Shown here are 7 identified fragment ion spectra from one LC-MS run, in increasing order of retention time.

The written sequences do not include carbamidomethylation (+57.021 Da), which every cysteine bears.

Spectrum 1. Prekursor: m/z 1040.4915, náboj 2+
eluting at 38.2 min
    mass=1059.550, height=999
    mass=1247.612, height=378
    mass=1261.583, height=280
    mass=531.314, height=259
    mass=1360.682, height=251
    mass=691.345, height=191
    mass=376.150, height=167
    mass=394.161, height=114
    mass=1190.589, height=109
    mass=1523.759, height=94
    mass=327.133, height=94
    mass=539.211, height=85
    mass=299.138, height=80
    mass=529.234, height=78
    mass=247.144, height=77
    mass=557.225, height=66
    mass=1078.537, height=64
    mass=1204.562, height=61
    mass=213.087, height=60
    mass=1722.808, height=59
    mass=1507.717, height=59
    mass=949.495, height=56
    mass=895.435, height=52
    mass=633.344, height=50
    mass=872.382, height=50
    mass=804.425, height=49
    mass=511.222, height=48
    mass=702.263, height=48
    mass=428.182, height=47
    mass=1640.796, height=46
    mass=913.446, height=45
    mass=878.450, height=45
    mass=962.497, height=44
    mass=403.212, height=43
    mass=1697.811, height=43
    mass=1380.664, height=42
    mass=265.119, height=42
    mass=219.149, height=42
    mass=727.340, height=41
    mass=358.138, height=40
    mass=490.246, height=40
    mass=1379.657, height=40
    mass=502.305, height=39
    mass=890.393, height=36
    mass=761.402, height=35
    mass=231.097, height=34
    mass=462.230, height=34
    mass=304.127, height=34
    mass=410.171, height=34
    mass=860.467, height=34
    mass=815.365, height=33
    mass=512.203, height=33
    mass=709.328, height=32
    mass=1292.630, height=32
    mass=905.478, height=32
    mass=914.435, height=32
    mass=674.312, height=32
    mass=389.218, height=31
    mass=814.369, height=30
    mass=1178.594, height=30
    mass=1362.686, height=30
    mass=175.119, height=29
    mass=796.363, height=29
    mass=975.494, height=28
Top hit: ETYYYLGMPGTICPTSVK (0.99)
Precursor error: -0.4 ppm; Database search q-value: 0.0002
Peak labels:
m/z 213.087: b2-H2O
m/z 231.097: b2
m/z 265.119: int TY
m/z 299.138: int YY-CO
m/z 327.133: int YY
m/z 376.150: b3-H2O
m/z 394.161: b3
m/z 410.171: int TYY-H2O
m/z 428.182: int TYY
m/z 531.314: y5
m/z 539.211: b4-H2O
m/z 557.225: b4
m/z 674.312: y6-NH3
m/z 691.345: y6
m/z 804.425: y7
m/z 815.365: b6-H2O
m/z 872.382: b7-H2O
m/z 890.393: b7
m/z 905.478: y8
m/z 962.497: y9
m/z 1059.550: y10
m/z 1190.589: y11
m/z 1247.612: y12
m/z 1523.759: y14

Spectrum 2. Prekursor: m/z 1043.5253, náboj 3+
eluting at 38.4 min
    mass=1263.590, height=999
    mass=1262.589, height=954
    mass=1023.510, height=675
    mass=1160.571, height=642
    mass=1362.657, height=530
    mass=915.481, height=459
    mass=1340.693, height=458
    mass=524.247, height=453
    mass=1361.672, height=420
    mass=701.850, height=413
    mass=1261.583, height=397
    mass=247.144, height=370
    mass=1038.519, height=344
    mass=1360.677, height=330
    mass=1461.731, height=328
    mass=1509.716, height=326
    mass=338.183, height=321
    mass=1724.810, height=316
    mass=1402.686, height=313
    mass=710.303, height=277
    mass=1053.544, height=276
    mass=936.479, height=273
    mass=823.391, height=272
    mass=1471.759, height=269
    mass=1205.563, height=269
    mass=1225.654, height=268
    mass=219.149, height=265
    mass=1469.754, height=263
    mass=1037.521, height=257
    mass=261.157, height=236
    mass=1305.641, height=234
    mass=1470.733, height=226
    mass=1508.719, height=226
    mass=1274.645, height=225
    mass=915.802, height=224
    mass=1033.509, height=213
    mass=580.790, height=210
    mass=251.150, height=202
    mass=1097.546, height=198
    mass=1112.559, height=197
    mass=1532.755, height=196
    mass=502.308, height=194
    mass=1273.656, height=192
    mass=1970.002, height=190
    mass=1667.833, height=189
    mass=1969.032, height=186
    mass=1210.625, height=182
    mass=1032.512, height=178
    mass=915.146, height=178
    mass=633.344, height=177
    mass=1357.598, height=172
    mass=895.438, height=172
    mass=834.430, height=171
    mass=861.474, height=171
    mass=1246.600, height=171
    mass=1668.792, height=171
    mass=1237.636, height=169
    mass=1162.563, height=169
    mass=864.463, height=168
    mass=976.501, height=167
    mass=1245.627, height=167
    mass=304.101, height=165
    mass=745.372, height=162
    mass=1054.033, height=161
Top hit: VGNDPVRFQVIDQQATSLHSLIADGEYR (0.90)
Precursor error: -4.7 ppm; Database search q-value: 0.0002
Peak labels:
m/z 338.183: y2
m/z 524.247: y4
m/z 580.790: y10²⁺
m/z 710.303: y6
m/z 823.391: y7
m/z 834.430: b15²⁺
m/z 936.479: y8
m/z 976.501: b18-NH3²⁺
m/z 1023.510: y9
m/z 1037.521: p-H2O³⁺
m/z 1053.544: b19²⁺
m/z 1160.571: y10
m/z 1225.654: b11
m/z 1273.656: y11
m/z 1340.693: b12
m/z 1360.677: y12
m/z 1361.672: y12+i
m/z 1461.731: y13
m/z 1532.755: y14
m/z 1667.833: b15
m/z 1969.032: b18

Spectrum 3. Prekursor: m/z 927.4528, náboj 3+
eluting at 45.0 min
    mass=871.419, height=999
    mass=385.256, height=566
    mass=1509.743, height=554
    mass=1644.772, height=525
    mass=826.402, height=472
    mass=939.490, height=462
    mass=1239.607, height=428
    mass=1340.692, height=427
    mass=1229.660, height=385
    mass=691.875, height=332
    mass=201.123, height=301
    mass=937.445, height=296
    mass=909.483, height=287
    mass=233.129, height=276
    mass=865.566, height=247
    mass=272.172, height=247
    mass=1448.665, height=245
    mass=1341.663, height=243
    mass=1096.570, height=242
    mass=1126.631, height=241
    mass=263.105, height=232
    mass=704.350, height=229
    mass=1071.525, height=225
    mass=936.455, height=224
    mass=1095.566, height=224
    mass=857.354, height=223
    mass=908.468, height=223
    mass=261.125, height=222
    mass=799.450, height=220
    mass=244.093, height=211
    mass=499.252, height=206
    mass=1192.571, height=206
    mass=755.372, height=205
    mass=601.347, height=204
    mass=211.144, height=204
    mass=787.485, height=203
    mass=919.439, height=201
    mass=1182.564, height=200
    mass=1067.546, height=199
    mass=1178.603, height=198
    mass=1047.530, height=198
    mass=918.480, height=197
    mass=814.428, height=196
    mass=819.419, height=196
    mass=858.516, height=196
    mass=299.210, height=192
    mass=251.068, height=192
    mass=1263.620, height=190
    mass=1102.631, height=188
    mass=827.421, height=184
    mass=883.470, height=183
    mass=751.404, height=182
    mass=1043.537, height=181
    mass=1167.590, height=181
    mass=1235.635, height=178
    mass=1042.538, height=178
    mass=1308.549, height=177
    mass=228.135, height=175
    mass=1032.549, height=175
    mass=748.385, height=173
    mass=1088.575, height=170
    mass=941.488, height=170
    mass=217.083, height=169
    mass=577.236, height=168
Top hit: DTGDAEQDVVIKPGMMYLIWAYHK (0.90)
Precursor error: +0.6 ppm; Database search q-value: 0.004
Peak labels:
m/z 217.083: b2
m/z 704.350: y5
m/z 755.372: y12²⁺
m/z 819.419: y13²⁺
m/z 1032.549: y17²⁺
m/z 1096.570: y18²⁺
m/z 1509.743: y12

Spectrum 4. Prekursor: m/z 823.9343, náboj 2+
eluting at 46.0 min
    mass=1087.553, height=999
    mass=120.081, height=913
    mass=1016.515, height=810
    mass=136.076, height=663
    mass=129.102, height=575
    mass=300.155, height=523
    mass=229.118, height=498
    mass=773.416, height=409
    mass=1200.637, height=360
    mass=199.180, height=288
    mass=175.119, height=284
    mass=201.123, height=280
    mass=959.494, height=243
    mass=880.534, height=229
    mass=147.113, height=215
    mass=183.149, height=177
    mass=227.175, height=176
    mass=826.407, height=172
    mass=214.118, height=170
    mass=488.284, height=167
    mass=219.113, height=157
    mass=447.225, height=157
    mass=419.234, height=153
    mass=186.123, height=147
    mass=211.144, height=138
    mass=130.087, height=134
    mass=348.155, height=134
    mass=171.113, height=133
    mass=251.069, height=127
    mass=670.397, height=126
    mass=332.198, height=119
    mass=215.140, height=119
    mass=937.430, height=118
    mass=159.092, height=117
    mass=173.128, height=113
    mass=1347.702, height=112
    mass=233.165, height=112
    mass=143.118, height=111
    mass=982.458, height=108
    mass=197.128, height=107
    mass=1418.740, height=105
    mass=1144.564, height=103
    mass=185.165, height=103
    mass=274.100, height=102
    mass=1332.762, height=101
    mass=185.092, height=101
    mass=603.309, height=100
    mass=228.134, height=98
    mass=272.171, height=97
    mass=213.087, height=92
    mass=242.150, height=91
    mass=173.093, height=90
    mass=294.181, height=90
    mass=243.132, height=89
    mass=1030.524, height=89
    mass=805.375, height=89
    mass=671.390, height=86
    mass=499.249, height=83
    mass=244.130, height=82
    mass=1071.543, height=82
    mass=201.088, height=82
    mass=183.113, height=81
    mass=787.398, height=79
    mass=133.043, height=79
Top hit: VEAFIAGWGLDEALR (0.99)
Precursor error: +4.6 ppm; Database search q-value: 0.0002
Peak labels:
m/z 120.081: F immonium
m/z 143.118: int GL-CO
m/z 159.092: W immonium
m/z 171.113: int GL
m/z 173.093: int EA-CO
m/z 175.119: y1
m/z 201.088: int EA
m/z 201.123: a2
m/z 219.113: int AF
m/z 229.118: b2
m/z 242.150: int IAG
m/z 300.155: b3
m/z 332.198: int AFI
m/z 348.155: int EAF
m/z 447.225: b4
m/z 488.284: y4
m/z 603.309: y5
m/z 773.416: y7
m/z 959.494: y8
m/z 1016.515: y9
m/z 1087.553: y10
m/z 1200.637: y11
m/z 1347.702: y12
m/z 1418.740: y13

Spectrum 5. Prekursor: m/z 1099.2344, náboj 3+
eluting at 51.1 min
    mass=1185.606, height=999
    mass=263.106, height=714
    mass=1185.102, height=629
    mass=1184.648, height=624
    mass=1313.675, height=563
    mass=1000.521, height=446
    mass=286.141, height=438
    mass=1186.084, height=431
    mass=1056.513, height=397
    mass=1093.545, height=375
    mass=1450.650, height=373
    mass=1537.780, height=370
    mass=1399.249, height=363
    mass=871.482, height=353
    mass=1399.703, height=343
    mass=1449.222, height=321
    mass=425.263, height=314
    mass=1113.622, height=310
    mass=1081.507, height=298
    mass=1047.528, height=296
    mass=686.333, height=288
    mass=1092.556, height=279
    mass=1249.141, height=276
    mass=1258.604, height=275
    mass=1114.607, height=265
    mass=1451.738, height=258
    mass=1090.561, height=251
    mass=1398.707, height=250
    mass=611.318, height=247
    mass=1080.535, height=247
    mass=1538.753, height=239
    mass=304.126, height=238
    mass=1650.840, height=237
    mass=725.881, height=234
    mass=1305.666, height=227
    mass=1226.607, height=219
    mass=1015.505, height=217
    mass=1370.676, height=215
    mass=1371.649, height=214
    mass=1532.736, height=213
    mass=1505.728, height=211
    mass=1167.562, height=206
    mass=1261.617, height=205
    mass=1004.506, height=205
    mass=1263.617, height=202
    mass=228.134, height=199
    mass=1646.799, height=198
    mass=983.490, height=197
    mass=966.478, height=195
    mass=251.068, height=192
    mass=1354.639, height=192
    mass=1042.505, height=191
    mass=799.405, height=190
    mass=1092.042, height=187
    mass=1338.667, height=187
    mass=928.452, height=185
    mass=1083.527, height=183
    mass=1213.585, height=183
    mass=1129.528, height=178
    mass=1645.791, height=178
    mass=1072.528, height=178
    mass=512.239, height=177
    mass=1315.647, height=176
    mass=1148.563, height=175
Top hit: GVEITGEIKPEYSEILSHEALEFLADLHR (0.99)
Precursor error: +1.3 ppm; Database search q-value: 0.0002
Peak labels:
m/z 286.141: b3
m/z 425.263: y3
m/z 611.318: y5
m/z 686.333: b7
m/z 725.881: y12²⁺
m/z 799.405: b8
m/z 871.482: y7
m/z 983.490: y8-NH3
m/z 1000.521: y8
m/z 1047.528: b19-H2O²⁺
m/z 1056.513: b19²⁺
m/z 1083.527: b20-NH3²⁺
m/z 1092.042: b20²⁺
m/z 1093.545: p-NH3³⁺
m/z 1113.622: y9
m/z 1184.648: y10
m/z 1185.102: y20²⁺
m/z 1185.606: y20²⁺+i
m/z 1249.141: y21²⁺
m/z 1305.666: y22²⁺
m/z 1313.675: y11
m/z 1398.707: y24²⁺
m/z 1449.222: y25²⁺
m/z 1532.736: b14
m/z 1537.780: y13
m/z 1650.840: y14

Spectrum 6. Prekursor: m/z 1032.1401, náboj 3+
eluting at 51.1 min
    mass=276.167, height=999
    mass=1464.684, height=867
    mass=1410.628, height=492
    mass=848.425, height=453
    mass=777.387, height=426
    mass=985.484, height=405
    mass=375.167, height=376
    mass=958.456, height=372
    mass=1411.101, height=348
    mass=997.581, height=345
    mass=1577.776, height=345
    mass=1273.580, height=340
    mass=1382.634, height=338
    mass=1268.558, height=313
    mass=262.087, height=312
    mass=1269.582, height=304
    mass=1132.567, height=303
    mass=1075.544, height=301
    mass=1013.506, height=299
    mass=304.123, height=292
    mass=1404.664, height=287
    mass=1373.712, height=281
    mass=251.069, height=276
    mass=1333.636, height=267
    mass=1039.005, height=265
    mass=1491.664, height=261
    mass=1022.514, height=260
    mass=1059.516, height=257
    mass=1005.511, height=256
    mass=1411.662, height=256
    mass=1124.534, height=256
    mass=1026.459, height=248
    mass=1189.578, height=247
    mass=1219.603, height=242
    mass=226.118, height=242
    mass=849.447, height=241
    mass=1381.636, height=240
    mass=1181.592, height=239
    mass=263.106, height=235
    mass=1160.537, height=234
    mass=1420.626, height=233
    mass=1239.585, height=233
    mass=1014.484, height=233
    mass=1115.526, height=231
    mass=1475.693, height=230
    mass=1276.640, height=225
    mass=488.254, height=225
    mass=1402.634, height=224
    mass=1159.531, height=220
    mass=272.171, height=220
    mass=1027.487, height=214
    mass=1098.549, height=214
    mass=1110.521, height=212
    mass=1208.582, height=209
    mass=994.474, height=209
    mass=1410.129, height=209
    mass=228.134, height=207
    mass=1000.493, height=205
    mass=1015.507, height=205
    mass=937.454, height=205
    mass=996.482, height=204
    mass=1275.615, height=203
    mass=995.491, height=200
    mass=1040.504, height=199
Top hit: (pyro)-QEYNDNLRQEFAQAANSFHAWLSDTR (0.90)
Precursor error: +0.6 ppm; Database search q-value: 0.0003
Peak labels:
m/z 276.167: y2
m/z 777.387: y6
m/z 848.425: y7
m/z 985.484: y8
m/z 1026.459: p-NH3³⁺
m/z 1115.526: y9-NH3
m/z 1132.567: y9
m/z 1159.531: b20²⁺
m/z 1219.603: y10
m/z 1333.636: y11
m/z 1404.664: y12
m/z 1410.129: b24²⁺
m/z 1410.628: b24²⁺+i
m/z 1420.626: b11
m/z 1475.693: y13
m/z 1491.664: b12

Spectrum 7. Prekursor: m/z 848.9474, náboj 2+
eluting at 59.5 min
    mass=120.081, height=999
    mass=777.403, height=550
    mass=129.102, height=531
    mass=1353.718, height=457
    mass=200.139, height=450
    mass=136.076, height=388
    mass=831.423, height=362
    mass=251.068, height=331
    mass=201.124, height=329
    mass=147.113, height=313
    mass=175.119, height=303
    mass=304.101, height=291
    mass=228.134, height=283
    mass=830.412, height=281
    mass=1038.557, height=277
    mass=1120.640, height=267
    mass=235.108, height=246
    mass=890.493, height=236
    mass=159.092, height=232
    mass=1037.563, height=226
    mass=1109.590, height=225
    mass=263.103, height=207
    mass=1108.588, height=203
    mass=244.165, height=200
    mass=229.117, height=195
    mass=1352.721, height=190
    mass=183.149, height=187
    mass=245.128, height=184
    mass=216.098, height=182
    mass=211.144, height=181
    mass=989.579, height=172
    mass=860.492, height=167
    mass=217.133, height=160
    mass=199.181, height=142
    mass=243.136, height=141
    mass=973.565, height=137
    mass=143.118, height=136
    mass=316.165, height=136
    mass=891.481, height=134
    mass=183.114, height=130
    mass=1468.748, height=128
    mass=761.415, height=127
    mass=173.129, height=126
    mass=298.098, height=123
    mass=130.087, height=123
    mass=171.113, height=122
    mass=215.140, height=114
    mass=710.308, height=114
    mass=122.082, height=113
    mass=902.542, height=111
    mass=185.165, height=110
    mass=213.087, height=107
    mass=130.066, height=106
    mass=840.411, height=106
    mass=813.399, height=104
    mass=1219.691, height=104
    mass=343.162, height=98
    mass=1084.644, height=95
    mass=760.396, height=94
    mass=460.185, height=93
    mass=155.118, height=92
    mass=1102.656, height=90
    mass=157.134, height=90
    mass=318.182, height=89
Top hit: DFSQVFIVFAGLEPK (0.99)
Precursor error: -4.1 ppm; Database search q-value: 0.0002
Peak labels:
m/z 120.081: F immonium
m/z 129.102: y1-H2O
m/z 130.087: y1-NH3
m/z 147.113: y1
m/z 235.108: a2
m/z 244.165: y2
m/z 263.103: b2
m/z 318.182: int VFA
m/z 460.185: b4-H2O
m/z 761.415: y7
m/z 860.492: y8
m/z 973.565: y9
m/z 1120.640: y10
m/z 1219.691: y11
Further peaks fit a co-eluting peptide: NIDPFAFLPFGFGPR [z=2] - y1 175.119, b2 228.134, b3 343.162, y7 777.403, y8 890.493, y10 1108.588, y12 1352.721

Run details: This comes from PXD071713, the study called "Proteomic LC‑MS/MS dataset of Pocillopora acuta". Organism: Pocillopora acuta. Proteolysis was carried out with trypsin. Acquisition details: instrument Q Exactive HF, fragmentation HCD.